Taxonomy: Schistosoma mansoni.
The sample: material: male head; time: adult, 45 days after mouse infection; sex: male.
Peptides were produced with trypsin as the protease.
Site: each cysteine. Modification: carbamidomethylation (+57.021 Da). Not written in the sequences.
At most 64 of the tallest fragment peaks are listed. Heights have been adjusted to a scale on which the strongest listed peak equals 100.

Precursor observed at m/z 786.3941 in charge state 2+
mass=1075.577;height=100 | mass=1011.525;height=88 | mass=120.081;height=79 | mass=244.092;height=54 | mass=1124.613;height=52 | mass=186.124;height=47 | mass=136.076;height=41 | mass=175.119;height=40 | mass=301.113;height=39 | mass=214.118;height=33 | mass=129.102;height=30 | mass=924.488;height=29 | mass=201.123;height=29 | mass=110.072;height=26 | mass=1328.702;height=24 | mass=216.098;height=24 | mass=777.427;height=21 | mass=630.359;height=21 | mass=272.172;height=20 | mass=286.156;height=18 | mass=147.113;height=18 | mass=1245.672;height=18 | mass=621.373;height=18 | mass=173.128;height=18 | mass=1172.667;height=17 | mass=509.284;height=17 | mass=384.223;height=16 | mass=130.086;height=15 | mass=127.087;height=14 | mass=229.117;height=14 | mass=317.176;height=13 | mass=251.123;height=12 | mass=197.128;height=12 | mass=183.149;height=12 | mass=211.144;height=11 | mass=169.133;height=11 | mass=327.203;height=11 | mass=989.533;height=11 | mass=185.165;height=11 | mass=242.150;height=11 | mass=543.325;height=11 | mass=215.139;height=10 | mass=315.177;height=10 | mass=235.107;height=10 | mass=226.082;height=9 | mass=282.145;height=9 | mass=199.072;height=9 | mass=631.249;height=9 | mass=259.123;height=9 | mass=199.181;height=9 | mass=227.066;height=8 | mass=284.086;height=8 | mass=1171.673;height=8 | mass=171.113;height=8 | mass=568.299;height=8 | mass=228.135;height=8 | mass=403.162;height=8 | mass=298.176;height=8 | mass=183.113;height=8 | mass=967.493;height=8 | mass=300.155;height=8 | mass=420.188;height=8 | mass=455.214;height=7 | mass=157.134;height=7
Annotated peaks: 175.12 is y1 | 272.17 is y2 | 543.33 is y5 | 630.36 is y6 | 777.43 is y7 | 924.49 is y8 | 1011.53 is y9 | 1124.61 is y10 | 1328.70 is y12 | 244.09 is b2 | 301.11 is b3 | 226.08 is b2-H2O | 227.07 is b2-NH3 | 284.09 is b3-NH3 | 216.10 is a2 | 171.11 is internal-GL | 173.13 is internal-LS-CO | 183.11 is internal-LS-H2O | 197.13 is internal-LT-H2O | 201.12 is internal-LS | 215.14 is internal-LT | 235.11 is internal-SF | 120.08 is immonium F
Interpretation: NEGFLSFFSGLTPR
Posterior probability: 99%
Also possible: -
Modified residues: none | Calculated mass: 1570.7780 Da | Precursor error: -2.8 ppm | Explained intensity: 48% | Bonds covered: 10 of 13 | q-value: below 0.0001 | Neutral mass: 1570.774 Da | Residues whose order the peaks leave open: N1-E2, G10-T12